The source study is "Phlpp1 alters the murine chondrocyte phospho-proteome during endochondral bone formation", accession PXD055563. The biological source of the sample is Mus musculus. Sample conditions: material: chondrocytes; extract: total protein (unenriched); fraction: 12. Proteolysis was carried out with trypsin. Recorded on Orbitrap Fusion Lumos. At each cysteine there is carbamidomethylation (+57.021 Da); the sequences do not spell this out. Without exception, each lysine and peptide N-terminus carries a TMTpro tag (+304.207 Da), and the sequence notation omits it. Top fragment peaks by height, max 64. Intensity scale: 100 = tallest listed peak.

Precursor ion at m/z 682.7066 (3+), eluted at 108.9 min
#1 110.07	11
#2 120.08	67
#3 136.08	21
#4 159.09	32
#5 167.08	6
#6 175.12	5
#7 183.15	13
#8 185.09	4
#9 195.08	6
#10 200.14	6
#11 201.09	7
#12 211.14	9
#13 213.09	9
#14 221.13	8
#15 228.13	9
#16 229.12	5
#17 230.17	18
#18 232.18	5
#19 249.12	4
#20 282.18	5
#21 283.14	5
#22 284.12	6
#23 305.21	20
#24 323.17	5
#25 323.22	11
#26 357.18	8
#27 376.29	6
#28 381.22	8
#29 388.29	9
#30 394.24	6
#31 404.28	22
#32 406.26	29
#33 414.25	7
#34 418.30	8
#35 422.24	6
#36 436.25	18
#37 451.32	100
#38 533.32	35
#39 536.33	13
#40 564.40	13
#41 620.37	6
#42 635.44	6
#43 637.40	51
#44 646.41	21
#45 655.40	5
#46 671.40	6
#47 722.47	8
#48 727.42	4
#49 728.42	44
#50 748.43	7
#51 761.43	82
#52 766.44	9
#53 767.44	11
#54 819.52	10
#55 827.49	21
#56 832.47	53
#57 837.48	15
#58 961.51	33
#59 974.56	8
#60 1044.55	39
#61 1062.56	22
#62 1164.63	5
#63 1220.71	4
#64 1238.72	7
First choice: VELDAETFAEWK [high, 99%]
Mods: only the fixed ones
Chemical formula: C82[13C]14H146N16[15N]4O28
Monoisotopic mass: 2045.0967 Da
Bond coverage: 11 of 11
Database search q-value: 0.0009
Measured neutral mass: 2045.098 Da
Residues whose order the peaks leave open: none
Fragment assignments: 120.08 = imm F; 159.09 = imm W; 201.09 = AE internal; 221.13 = TF-28 internal; 229.12 = LD internal; 249.12 = TF internal; 305.21 = intact tag; 376.29 = a1; 404.28 = b1; 451.32 = y1; 533.32 = b2; 620.37 = y2-17; 637.40 = y2; 646.41 = b3; 748.43 = y3-18; 761.43 = b4; 766.44 = y3; 832.47 = b5; 837.48 = y4; 961.51 = b6; 1044.55 = b7-18; 1062.56 = b7